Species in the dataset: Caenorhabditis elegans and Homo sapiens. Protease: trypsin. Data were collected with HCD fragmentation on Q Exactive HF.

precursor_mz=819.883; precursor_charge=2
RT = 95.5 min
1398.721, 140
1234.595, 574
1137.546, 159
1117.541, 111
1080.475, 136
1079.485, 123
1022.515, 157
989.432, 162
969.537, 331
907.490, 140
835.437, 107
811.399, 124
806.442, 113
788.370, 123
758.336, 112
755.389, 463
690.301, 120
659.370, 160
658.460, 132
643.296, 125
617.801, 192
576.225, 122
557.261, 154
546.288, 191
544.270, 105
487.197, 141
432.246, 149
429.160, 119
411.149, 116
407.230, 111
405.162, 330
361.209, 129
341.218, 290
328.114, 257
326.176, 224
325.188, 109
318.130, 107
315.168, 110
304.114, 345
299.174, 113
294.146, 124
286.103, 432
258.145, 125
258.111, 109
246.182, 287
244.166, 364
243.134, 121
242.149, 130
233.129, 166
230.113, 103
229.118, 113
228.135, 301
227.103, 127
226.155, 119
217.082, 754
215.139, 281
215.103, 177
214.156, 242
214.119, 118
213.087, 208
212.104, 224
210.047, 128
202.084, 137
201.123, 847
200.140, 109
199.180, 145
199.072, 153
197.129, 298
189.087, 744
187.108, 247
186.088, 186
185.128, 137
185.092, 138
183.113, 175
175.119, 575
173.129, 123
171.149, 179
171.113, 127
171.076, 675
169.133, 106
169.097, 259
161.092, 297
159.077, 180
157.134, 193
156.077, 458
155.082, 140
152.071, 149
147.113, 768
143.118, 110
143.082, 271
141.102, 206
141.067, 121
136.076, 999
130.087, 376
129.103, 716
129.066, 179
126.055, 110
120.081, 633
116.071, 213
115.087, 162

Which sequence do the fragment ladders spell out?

The uncharged mass of the precursor at m/z 819.883 (2+) is 1637.751 Da.

y series, reading in from the C-terminus, initial value water plus a proton (19.018):
y1 147.113: +128.095 = K
y2 246.182: +99.069 = V
y3 361.209: +115.027 = D
y4 432.246: +71.037 = A
y5 546.288: +114.042 = N
y6 659.370: +113.082 = L/I
y7 806.442: +147.072 = F
y8 907.490: +101.048 = T
y9 1022.515: +115.025 = D
y10 1137.546: +115.031 = D
y11 1234.595: +97.049 = P
From: last y ion; to: whole peptide (MH+); difference: 404.16 = unidentified residues

The b ladder begins at 1.007 (a proton) and is read from the N-terminus:
b2 189.087: +188.080 = a gap (could be G + M, or S + T, in either order)
b3 304.114: +115.027 = D
b4 405.162: +101.048 = T

Combined: <gap 188.080>DTPDDTFLNADVK. These steps give only the mass of each gap. I and L are not distinguished.

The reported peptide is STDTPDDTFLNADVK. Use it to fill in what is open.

Gap 188.080 -> ST (188.080)
Peptide mass: 1637.742 Da (calculated).

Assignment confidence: 0.99
Matched peaks: 147.113 is y1, 246.182 is y2, 361.209 is y3, 432.246 is y4, 546.288 is y5, 659.370 is y6, 806.442 is y7, 907.490 is y8, 1022.515 is y9, 1137.546 is y10, 1234.595 is y11, 617.801 is y11++, 189.087 is b2, 304.114 is b3, 405.162 is b4, 129.103 is y1-H2O, 130.087 is y1-NH3, 171.076 is b2-H2O, 286.103 is b3-H2O, 161.092 is a2, 299.174 is internal LNA, 318.130 is internal TDT, 328.114 is internal PDD, 429.160 is internal DTPD, 120.081 is imm F